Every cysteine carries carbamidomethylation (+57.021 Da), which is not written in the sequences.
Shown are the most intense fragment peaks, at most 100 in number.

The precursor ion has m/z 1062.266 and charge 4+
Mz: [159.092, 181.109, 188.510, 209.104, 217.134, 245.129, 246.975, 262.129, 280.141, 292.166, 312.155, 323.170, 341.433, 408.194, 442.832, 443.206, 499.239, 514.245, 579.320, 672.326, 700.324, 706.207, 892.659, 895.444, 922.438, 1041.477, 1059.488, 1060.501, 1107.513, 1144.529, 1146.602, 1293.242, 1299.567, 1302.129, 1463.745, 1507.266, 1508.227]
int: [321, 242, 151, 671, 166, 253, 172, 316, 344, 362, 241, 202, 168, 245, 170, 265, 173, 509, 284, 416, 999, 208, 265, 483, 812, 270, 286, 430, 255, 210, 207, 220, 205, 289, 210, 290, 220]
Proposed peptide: HAAYAWPFYKPVDVEALGLHDYCDIIK[Methyl]HPMDMSTIK
Probability correct: 45%
Alternatives: HAAYAWPFYK[Methyl]PVDVEALGLHDYCDIIKHPMDMSTIK 45%
Protein's organism: Homo sapiens
What each peak is for the leading candidate: 159.092 [immonium W] | 181.109 [a(2)] | 209.104 [b(2)] | 217.134 [PF-CO internal] | 245.129 [PF internal] | 262.129 [b(3)-H2O] | 280.141 [b(3)] | 292.166 [YK internal] | 312.155 [PVD internal] | 408.194 [PFY internal] | 443.206 [b(4)] | 514.245 [b(5)] | 579.320 [y(5)] | 672.326 [a(6)] | 700.324 [b(6)] | 922.438 [y(8)] | 1041.477 [y(9)-H2O] | 1059.488 [y(9)] | 1107.513 [b(9)]

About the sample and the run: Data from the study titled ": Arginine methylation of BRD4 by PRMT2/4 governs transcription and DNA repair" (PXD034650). Sample: Homo sapiens. Sample details: strain: HEK293T; material: Myc-BRD4 immunoprecipitate gel band; genotype: overexpression of Myc-BRD4. Digested with trypsin. Measured on Orbitrap Fusion Lumos (HCD).